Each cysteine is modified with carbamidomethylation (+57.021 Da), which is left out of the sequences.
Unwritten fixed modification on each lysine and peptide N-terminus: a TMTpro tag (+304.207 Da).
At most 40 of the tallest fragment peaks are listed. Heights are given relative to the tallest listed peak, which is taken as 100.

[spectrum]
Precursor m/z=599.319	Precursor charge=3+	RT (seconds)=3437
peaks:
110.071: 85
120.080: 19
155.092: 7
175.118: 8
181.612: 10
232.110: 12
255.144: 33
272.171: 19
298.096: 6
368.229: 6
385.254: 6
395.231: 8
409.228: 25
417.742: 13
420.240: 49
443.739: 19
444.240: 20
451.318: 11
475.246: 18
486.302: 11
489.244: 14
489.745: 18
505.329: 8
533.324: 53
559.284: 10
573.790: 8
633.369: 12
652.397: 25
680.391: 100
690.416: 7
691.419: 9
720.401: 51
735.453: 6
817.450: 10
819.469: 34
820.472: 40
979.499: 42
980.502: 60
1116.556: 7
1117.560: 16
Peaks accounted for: 680.39 [b3] | 110.07 [imm. H] | 533.32 [b2] | 720.40 [y6] | 420.24 [b1] | 979.50 [y8] | 819.47 [y7] | 255.14 [y2-NH3] | 652.40 [a3] | 409.23 [b4 2+] | 120.08 [imm. F] | 272.17 [y2] | 489.24 [b5 2+] | 633.37 [y5] | 486.30 [y4] | 817.45 [b4] | 175.12 [y1] | 505.33 [a2] | 1116.56 [y9] | 298.10 [HC internal] | 368.23 [y3-NH3] | 385.25 [y3]
Candidates:
#1 DLFHCVSFTLPR: secure
Elemental formula: C76[13C]7H127N19[15N]2O21S; Theoretical neutral mass: 1794.9412 Da; Cleavages seen: 11 of 11; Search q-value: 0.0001; Observed mass: 1794.935 Da

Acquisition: In terms of species, the sample is from Homo sapiens. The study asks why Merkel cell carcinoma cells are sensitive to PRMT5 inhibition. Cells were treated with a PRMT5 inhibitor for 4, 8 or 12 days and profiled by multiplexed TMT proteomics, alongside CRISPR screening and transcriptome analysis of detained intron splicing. Recorded for this sample: material: Merkel cell carcinoma cells. The digest was prepared with trypsin. The measurements used Orbitrap Eclipse as the mass spectrometer and HCD for fragmentation.